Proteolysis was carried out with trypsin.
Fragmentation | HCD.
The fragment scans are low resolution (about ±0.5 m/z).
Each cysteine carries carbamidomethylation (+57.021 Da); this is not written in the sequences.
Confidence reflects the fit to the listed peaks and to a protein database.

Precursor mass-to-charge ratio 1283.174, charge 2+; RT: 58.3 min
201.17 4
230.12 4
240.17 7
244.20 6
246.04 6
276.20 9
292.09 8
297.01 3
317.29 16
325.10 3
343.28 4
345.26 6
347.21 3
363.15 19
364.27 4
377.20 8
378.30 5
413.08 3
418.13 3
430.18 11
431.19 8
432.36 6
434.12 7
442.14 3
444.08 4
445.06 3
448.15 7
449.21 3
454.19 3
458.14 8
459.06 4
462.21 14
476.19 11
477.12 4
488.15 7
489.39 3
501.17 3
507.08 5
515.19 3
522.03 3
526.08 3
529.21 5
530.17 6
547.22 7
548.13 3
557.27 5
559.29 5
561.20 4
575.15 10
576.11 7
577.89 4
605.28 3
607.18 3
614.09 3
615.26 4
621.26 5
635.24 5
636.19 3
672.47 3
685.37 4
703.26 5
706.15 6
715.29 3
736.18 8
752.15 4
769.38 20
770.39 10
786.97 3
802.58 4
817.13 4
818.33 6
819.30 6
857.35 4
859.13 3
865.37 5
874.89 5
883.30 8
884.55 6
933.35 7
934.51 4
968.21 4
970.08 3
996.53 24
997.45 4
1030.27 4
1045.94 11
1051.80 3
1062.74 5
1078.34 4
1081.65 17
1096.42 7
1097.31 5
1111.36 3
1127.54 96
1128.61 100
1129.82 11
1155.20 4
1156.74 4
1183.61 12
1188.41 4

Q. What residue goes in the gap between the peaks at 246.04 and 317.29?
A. With a residue mass of 71.04, alanine (A) matches the gap of 71.25.

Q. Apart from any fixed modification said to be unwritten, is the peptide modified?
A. The answer is no.

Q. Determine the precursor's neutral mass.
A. That works out to 2564.333 Da: (m/z − 1.00728) × 2.

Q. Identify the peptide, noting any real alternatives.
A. LSGFAVGADDYITKPFNPLELAAR [99%]

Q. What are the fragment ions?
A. y10 at 1127.54, y7 at 769.38, y3 at 317.29, y22++ at 1183.61, y19++ at 1045.94, y4 at 430.18, b5 at 476.19, y7 iso1 at 770.39, b6 at 575.15, b5-H2O at 458.14, a4 at 377.20, b10 at 933.35, b11 at 1096.42, a5 at 448.15, a6 at 547.22, y2 at 246.04, b9 at 818.33, b8 at 703.26, y5 at 559.29, b6-H2O at 557.27, b11 iso1 at 1097.31, b8-H2O at 685.37, b5 iso1 at 477.12, b10 iso1 at 934.51, a3 at 230.12, b2 at 201.17, b11-H2O at 1078.34, y6 at 672.47